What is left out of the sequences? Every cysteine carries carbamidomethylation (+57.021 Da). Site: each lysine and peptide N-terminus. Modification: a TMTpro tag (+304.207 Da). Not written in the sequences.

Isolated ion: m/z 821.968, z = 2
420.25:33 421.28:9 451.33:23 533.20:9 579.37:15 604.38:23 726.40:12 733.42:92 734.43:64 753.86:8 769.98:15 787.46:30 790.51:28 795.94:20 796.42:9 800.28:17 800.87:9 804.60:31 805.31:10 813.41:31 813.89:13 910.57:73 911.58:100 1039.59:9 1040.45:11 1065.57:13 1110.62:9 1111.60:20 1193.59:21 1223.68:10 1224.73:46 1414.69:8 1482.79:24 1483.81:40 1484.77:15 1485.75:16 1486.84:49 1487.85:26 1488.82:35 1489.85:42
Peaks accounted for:
ion	m/z
y1	451.33
y3	579.37
y4	726.40
y6	910.57
y7	1039.59
y8	1110.62
y9	1223.68
b1	420.25
b2	533.20
b3	604.38
b4	733.42
y5-17	796.42
b1 13C	421.28
Best candidate: DLAEPSFGAK (confidence 0.99)
Modified residues: only the fixed ones | Formula: C62[13C]14H121N13[15N]4O22 | Monoisotopic mass: 1641.9223 Da | Intensity explained: 31% | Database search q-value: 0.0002 | Protein: serine-type D-Ala-D-Ala carboxypeptidase (KY5_3489c, A0A291QAI1) | Protein positions: 975-984 | Protein's organism: Streptomyces formicae | Measured neutral mass: 1641.921 Da | Order taken from the database: P5-S6, G8-A9

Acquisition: The sample is from Streptomyces formicae. The sample: material: whole-cell biomass; medium: SFM agar; time: 5 days growth. For digestion, trypsin was used. Instrument: Orbitrap Eclipse, CID. MS2 resolution: low (0.5 m/z tolerance).